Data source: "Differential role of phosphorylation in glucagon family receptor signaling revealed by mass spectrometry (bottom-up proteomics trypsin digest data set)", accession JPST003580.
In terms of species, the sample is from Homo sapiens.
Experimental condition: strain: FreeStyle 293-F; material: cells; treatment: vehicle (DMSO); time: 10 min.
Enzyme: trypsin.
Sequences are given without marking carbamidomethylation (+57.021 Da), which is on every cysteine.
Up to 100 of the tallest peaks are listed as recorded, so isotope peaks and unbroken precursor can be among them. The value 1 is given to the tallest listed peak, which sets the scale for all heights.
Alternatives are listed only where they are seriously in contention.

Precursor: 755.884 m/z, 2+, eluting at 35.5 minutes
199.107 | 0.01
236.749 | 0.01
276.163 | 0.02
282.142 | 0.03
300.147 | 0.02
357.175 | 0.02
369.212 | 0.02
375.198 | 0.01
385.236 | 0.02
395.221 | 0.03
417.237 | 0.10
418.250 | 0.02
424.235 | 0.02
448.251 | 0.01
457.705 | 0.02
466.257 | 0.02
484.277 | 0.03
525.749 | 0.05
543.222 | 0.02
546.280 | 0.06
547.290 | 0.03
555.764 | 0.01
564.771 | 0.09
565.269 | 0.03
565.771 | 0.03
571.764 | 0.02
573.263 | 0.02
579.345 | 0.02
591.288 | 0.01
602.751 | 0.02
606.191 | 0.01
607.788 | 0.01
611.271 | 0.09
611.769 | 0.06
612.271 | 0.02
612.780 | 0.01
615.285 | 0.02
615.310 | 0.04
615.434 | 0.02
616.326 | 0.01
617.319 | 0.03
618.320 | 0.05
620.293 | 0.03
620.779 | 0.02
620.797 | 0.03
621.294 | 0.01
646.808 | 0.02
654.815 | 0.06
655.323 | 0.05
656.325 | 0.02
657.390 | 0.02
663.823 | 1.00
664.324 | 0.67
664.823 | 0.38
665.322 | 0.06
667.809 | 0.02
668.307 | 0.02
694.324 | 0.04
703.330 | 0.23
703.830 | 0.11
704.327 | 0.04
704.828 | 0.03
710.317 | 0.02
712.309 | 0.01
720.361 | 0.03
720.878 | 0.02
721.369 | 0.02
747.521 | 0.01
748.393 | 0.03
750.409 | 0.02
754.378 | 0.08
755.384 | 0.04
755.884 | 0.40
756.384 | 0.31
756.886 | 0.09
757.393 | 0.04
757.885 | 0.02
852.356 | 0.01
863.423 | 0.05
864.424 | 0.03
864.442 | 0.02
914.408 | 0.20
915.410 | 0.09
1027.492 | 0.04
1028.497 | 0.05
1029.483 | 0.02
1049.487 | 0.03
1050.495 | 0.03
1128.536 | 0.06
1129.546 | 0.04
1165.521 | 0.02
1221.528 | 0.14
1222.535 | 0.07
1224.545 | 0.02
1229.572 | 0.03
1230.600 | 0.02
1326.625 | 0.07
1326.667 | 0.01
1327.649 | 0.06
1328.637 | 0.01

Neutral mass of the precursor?
Neutral mass: 1509.753 Da; formula: (m/z − 1.00728) × 2.

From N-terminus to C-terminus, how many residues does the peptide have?
Its length is 13 residues.

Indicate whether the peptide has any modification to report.
Negative.

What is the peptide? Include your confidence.
ALPTTICHAELER, 99%

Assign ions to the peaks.
  417.237 y3
  546.280 y4
  617.319 y5
  914.408 y7
  457.705 y7^2
  1027.492 y8
  1128.536 y9
  564.771 y9^2
  1229.572 y10
  615.310 y10^2
  1326.667 y11
  663.823 y11^2
  720.361 y12^2
  484.277 b5
  555.764 y9-H2O^2
  654.815 y11-H2O^2
  466.257 b5-H2O
  579.345 b6-H2O
  755.884 prec^2
  199.107 internal PT
  573.263 internal PTTIC
  565.269 y9^2 M+1
  565.771 y9^2 M+2
  664.324 y11^2 M+1
  664.823 y11^2 M+2
  665.322 y11^2 M+3
  756.384 prec^2 M+1
  756.886 prec^2 M+2
  757.393 prec^2 M+3
  915.410 y7 M+1
  1028.497 y8 M+1
  1129.546 y9 M+1

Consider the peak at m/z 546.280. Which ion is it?
m/z 546.280 is labelled y4, which refers to the last 4 residues (ELER), charge 1+.